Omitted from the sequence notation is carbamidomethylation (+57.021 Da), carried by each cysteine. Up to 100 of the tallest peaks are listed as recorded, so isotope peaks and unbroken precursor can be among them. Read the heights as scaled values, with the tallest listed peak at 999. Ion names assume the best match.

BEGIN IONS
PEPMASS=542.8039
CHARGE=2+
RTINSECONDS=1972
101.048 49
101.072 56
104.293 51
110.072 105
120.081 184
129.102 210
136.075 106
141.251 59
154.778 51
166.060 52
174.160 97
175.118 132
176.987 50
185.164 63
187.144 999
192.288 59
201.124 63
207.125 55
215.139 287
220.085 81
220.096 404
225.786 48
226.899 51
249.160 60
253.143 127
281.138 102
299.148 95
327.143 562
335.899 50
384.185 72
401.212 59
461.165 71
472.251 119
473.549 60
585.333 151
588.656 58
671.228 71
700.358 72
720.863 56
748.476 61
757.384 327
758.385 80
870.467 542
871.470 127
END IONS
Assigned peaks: [(175.118, "y1+"), (401.212, "y3+"), (472.251, "y4+"), (585.333, "y5+"), (700.358, "y6+"), (757.384, "y7+"), (870.467, "y8+"), (215.139, "b2+"), (384.185, "y3-NH3+"), (187.144, "a2+"), (758.385, "y7+ iso1"), (871.470, "y8+ iso1")]
ID: TILGDIAPER
Confidence in the match: near certain, 99%
Could also be: none
Elemental formula: C47H81N13O16; Calculated monoisotopic mass: 1083.5924 Da; Precursor mass error: +0.8 ppm; Cleavages seen: 7 of 9; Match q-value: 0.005; Measured neutral mass: 1083.593 Da; Order not fixed by the main ion series: T1-I2, P8-E9

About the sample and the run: The proteins were cleaved with trypsin.